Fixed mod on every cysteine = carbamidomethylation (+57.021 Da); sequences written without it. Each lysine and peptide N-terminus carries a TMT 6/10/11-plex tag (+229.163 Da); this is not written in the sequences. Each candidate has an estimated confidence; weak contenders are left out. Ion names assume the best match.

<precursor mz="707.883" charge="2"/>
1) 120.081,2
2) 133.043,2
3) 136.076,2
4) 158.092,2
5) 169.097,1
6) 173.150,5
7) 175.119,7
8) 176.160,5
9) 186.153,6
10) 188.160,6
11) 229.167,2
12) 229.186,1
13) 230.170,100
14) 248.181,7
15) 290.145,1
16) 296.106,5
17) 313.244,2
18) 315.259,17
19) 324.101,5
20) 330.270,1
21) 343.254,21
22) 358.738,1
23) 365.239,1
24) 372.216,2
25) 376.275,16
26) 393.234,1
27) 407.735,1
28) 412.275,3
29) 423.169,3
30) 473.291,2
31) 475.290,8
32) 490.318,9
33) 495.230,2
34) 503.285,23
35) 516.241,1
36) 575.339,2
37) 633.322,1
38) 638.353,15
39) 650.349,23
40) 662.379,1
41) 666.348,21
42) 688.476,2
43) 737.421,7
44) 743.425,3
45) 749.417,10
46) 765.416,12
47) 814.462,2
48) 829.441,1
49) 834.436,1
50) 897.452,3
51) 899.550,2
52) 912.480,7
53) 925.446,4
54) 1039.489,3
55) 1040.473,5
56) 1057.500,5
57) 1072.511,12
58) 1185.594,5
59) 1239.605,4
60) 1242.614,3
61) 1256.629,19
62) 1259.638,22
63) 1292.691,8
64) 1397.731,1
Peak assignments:
mz,ion
376.28,y1
490.32,y2
650.35,y3
749.42,y4
912.48,y5
1072.51,y6
343.25,b1
503.29,b2
666.35,b3
765.42,b4
925.45,b5
1039.49,b6
473.29,y2-NH3
633.32,y3-NH3
315.26,a1
475.29,a2
638.35,a3
737.42,a4
897.45,a5
296.11,internal CY-CO
324.10,internal CY
423.17,internal CYV
133.04,imm. C(cam)
136.08,imm. Y
230.17,intact tag
Best match: LCYVCNK - 50%; ICYVCNK - 50%

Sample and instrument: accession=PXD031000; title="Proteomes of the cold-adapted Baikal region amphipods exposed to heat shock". Experimental condition: organism: Eulimnogammarus cyaneus; material: whole body; mixed conditions: heat shock (24.6 °C, 24 h), control 6 °C before and after exposition, pooled reference. Peptides were produced with trypsin as the protease. These spectra were measured on Q Exactive. Fragment m/z values are singly charged equivalents where a charge could be assigned, and as recorded otherwise.